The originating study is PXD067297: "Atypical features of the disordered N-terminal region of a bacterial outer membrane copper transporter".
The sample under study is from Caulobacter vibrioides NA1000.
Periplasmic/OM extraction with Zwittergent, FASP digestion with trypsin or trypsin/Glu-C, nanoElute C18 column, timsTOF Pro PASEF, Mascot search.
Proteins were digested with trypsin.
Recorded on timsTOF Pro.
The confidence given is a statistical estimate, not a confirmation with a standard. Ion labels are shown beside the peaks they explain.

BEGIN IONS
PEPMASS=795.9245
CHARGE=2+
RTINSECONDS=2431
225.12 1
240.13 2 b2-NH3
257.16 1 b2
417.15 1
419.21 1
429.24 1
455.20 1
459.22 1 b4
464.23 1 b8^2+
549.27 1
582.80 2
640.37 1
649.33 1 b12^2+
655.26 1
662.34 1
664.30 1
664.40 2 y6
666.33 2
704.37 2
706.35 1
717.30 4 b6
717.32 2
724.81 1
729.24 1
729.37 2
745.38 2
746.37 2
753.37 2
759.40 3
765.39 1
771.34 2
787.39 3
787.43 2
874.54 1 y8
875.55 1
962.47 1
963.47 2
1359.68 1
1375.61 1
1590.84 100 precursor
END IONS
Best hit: K[+57.0215]ASDEEPLSVLAFK (very low, 35%)
Neutral mass: 1589.834 Da